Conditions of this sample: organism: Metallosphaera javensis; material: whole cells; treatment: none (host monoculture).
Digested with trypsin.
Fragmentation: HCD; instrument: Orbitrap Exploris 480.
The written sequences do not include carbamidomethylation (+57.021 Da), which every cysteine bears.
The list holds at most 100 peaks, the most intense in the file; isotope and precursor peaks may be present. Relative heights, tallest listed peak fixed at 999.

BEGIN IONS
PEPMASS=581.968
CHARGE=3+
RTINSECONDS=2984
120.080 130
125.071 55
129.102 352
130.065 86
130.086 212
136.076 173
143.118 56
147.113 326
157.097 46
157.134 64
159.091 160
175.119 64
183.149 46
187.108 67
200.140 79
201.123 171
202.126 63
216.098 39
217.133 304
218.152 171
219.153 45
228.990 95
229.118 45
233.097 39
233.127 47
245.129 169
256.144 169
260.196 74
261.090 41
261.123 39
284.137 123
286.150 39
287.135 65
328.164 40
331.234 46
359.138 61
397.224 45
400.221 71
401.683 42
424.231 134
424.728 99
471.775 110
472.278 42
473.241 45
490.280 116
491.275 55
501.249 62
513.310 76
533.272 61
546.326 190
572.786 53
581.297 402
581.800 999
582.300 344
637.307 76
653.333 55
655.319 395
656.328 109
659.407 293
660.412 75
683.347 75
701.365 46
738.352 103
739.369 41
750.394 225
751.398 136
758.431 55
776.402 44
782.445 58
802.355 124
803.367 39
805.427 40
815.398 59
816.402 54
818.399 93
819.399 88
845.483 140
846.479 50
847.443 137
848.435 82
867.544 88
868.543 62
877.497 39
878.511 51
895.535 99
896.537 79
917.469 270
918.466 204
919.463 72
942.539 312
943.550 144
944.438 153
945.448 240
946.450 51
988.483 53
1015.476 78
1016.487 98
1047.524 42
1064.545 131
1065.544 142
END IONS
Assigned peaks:
| m/z | ion |
|---|---|
| 655.319 | b6 |
| 129.102 | y1-H2O |
| 147.113 | y1 |
| 942.539 | y8 |
| 659.407 | y6 |
| 130.086 | y1-NH3 |
| 546.326 | y5 |
| 159.091 | immonium W |
| 943.550 | y8 isotope |
| 845.483 | y7 |
| 802.355 | b7 |
| 471.775 | y8++ |
| 656.328 | b6 isotope |
| 738.352 | b7-CH4SO |
| 637.307 | b6-H2O |
| 660.412 | y6 isotope |
| 683.347 | internal-PWLSQA |
| 260.196 | y2 |
| 400.221 | internal-LSQA |
| 287.135 | internal-SQA |
| 501.249 | b4 |
| 359.138 | internal-GPGM[Oxidation] |
| 846.479 | y7 isotope |
| 331.234 | y3 |
| 397.224 | internal-PWL |
| 401.683 | b7++ |
| 472.278 | y8++ isotope |
| 328.164 | b6++ |
Top hit: KWEGPGM[Oxidation]PWLSQALK - confident
Elemental formula: C81H122N20O21S | Calculated mass: 1742.8814 Da | Share of listed intensity explained: 32% | Neutral mass: 1742.882 Da | Stretches of unproven order: K1-G4, P5-G6, S11-Q12